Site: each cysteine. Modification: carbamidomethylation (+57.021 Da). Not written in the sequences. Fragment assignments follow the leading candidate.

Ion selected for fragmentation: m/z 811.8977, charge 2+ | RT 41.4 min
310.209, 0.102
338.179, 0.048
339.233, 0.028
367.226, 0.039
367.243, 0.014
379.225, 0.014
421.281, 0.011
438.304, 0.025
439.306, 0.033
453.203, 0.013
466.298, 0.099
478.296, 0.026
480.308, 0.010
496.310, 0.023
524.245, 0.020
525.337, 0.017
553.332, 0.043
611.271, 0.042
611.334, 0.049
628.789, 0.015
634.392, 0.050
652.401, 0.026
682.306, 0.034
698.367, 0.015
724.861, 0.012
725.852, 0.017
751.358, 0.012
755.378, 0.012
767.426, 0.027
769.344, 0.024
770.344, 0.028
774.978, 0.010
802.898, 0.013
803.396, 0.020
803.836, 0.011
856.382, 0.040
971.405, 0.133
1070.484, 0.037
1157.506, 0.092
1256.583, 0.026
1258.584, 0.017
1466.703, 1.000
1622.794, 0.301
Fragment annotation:
y2 338.179
y3 453.203
y4 524.245
y5 611.271
y6 682.306
y7 769.344
y8 856.382
y9 971.405
y10 1070.484
y11 1157.506
y12 1256.583
y12++ 628.789
y14 1466.703
b5 466.298
b6 553.332
b7 652.401
b8 767.426
y14-H2O++ 724.861
b7-H2O 634.392
a5 438.304
a6 525.337
p-H2O++ 802.898
p-NH3++ 803.396
p 1622.794
internal VPI 310.209
internal PIVSV 496.310
internal PIVSVD 611.334
Ranking:
1) GVPIVSVDSSASADYR - 99%
Precursor error: -8.6 ppm
Share of listed intensity explained: 89%
Cleavages seen: 12 of 15
Residues the ladder does not order: G1-V2, P3-I4, Y15-R16

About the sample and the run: Enzyme used for proteolysis: trypsin.